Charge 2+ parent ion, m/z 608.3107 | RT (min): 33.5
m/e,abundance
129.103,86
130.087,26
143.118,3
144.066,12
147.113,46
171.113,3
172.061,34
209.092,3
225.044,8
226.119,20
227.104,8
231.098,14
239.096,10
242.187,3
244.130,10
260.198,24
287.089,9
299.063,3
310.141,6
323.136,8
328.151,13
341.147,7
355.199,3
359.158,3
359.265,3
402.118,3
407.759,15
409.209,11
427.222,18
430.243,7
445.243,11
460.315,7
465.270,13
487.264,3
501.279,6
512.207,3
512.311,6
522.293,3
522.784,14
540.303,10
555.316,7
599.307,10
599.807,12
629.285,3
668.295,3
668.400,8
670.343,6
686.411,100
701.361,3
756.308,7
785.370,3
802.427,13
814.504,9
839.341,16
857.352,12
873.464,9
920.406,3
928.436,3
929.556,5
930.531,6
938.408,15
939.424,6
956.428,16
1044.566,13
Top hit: (+42.01)-EDDKPETVIK - 99%
Calculated mass: 1214.6030 Da | Matched intensity: 77% | Source protein: GTP:AMP phosphotransferase AK3, mitochondrial (AK3, Q9UIJ7) | Position in protein: 162-171 | Taxon: Homo sapiens | Observed mass: 1214.607 Da
Peak annotations:
y(1)-H2O: 129.103
y(1)-NH3: 130.087
a(1): 144.066
y(1): 147.113
b(1): 172.061
internal-PE-H2O: 209.092
internal-PE: 227.104
internal-ET: 231.098
y(2)-H2O: 242.187
internal-DK: 244.130
y(2): 260.198
b(2): 287.089
internal-PET-H2O: 310.141
internal-PET: 328.151
internal-KPE: 355.199
internal-DDK: 359.158
y(3): 359.265
b(3): 402.118
y(7)^2: 407.759
internal-PETV: 427.222
y(4): 460.315
y(8)^2: 465.270
y(9)^2: 522.784
internal-PETVI: 540.303
precursor-H2O^2: 599.307
precursor-H2O^2 13C: 599.807
y(6)-H2O: 668.400
y(6): 686.411
b(6): 756.308
y(7): 814.504
b(7)-H2O: 839.341
b(7): 857.352
b(8)-H2O: 938.408
b(8): 956.428
y(9): 1044.566

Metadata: The sample is from Homo sapiens. The enzyme used for digestion was trypsin. Fragmentation technique: HCD.